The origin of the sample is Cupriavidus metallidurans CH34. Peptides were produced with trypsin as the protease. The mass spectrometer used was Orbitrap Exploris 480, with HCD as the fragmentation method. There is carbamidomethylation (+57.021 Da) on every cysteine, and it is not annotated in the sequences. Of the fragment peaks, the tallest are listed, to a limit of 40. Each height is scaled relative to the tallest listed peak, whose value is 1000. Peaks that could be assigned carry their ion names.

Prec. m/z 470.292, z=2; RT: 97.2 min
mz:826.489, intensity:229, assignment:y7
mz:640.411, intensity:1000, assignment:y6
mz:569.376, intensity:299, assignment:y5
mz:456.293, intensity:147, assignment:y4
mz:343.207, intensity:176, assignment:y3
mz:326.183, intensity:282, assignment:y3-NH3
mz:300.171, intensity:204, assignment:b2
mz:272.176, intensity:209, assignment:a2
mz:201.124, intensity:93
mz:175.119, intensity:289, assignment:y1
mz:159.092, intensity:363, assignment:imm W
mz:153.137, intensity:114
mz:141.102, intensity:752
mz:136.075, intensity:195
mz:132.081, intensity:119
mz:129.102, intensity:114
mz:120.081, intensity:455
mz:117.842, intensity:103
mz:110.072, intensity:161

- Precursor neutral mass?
  938.569 Da. Working: subtract the proton mass 1.00728 from the m/z, then multiply by 2.

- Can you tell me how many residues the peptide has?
  Number of residues: 8.

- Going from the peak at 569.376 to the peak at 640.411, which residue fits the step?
  A difference of 71.035 is observed; it matches alanine (A), residue mass 71.037.

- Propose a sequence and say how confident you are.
  IWALLPAR
Reliability: confident, 99%
Lower-ranked matches: none in contention

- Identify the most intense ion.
  Identity of m/z 640.411: y6 - the last 6 residues (ALLPAR), charge 1+.